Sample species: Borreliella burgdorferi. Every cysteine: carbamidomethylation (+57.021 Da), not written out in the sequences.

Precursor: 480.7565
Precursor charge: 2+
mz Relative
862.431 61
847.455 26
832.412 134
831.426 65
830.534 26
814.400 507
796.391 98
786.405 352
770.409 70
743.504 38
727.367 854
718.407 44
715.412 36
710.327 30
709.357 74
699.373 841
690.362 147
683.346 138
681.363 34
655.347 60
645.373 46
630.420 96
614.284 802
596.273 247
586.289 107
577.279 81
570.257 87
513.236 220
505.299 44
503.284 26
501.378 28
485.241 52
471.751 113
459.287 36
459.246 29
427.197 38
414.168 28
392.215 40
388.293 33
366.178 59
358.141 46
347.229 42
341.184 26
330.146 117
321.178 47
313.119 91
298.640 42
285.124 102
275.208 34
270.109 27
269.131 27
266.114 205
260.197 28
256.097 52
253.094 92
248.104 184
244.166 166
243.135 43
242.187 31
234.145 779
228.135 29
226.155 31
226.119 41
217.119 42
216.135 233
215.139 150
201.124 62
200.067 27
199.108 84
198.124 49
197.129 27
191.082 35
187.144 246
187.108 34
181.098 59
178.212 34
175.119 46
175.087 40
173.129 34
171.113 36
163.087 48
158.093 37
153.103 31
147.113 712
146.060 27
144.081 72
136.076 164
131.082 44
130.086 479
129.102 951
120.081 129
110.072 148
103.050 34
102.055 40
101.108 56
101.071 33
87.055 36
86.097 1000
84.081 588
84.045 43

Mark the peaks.
ion	m/z
y1 +K	147.113
y2 +S	234.145
y3 +S	321.178
y8	832.412
b2 +KI	242.187
b7	727.367
b8 +S	814.400
y1-H2O	129.102
y1-NH3	130.086
y2-H2O	216.135
y2-NH3	217.119
b7-H2O	709.357
b8-H2O	796.391
a1	101.108
a7	699.373
a8	786.405
precursor-H2O 2+	471.751
imm E-H2O	84.045
imm K-NH3	84.081
imm L/I	86.097
imm E	102.055

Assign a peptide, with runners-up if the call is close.
KIGEN[+0.9840]PSSK, 98%

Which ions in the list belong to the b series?
b2, b7 and b8.

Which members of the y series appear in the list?
y1, y2, y3 and y8.

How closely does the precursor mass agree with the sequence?
Calculated m/z: 480.7535; error: +6.3 ppm.

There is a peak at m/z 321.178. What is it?
Assignment for m/z 321.178: y3, i.e. the last 3 residues (SSK), charge 1+.